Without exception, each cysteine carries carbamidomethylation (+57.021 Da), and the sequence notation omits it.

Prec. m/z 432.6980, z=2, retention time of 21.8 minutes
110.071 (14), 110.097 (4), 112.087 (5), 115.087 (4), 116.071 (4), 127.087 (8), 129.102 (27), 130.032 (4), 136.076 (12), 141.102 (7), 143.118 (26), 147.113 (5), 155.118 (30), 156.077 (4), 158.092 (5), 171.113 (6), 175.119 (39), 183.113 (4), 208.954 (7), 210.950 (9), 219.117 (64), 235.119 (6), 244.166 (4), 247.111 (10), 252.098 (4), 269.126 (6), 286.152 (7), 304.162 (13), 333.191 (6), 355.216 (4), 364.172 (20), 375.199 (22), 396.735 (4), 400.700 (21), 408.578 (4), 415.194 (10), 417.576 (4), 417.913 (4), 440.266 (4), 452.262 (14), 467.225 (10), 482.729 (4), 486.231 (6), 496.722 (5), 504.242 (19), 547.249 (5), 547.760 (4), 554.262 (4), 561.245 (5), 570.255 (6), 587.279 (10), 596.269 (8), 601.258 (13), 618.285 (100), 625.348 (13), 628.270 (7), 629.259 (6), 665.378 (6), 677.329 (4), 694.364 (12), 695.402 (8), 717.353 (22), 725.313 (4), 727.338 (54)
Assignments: 175.119 = y1 | 304.162 = y2 | 375.199 = y3 | 504.242 = y4 | 618.285 = y5 | 717.353 = y6 | 247.111 = b2 | 158.092 = y1-NH3 | 286.152 = y2-H2O | 486.231 = y4-H2O | 601.258 = y5-NH3 | 183.113 = b2-CH4SO | 219.117 = a2 | 400.700 = prec-CH4SO++ | 112.087 = immonium R-NH3
Possible peptides:
  M(+15.99)VNEAER, 0.99
Modified residues: oxidation on M1; Formula: C33H57N11O14S; Calculated mass: 863.3807 Da; Precursor mass error: +0.8 ppm; Explained intensity: 44%; Bonds covered: 6 of 6; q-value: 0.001; From protein: Endoplasmic reticulum chaperone BIP (hspa5, Q7SZD3); Measured neutral mass: 863.381 Da; Stretches of unproven order: none

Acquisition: The specimen is from Danio rerio. Proteolysis: trypsin. These are HCD spectra acquired on Orbitrap Exploris 480.